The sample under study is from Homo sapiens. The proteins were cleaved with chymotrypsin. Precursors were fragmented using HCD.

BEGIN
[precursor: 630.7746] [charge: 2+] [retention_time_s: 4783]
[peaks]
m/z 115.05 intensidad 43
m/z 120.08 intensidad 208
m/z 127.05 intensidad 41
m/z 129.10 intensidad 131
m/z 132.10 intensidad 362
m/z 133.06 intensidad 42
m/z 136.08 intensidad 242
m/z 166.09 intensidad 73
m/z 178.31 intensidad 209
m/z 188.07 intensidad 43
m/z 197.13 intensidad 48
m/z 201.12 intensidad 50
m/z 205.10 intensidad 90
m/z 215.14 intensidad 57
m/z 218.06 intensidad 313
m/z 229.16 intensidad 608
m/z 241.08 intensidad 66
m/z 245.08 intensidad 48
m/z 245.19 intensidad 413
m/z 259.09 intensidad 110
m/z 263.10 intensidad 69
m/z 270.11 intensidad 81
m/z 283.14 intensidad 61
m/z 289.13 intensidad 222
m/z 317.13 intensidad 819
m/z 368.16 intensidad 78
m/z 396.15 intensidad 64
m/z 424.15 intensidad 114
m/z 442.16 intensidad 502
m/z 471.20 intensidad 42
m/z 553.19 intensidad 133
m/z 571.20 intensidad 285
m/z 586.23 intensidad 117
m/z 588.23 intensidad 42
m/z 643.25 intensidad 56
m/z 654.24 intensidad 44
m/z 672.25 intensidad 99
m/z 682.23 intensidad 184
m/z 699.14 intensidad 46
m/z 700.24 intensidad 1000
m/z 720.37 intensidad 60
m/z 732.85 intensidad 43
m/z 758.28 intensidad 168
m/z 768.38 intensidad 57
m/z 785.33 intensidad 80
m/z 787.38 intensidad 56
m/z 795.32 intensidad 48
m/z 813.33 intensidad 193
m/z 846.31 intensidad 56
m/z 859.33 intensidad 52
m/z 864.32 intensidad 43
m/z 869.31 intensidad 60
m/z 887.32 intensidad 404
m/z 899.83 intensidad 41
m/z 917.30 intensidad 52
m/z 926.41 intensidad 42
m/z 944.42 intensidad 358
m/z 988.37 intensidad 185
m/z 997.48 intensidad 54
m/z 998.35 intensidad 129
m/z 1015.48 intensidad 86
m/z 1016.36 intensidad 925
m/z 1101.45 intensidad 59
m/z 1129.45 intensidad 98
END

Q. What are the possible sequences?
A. C(cam)GVPGDGDEELL - very high

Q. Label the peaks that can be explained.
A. 1016.36 [b10], 317.13 [b3], 442.16 [int(PGDGD)], 245.19 [y2], 887.32 [b9], 132.10 [y1], 944.42 [y9], 218.06 [b2], 571.20 [int(PGDGDE)], 289.13 [a3], 988.37 [a10], 758.28 [b8], 998.35 [b10-H2O], 586.23 [b6], 259.09 [int(EE)], 1129.45 [b11], 270.11 [int(PGD)], 241.08 [int(EE-H2O)], 869.31 [b9-H2O], 1101.45 [a11], 643.25 [b7], 859.33 [a9], 245.08 [int(DE)], 197.13 [int(VP)], 471.20 [b5], 926.41 [y9-H2O]

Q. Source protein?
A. Protein AMBP (AMBP, P02760), residues 337 to 348.

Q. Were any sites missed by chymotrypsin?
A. Missed cleavages: 1; C-terminal to L11.

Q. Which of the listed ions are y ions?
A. y1, y2 and y9.

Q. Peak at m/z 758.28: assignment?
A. m/z 758.28 represents b8, namely the first 8 residues (CGVPGDGD), charge 1+.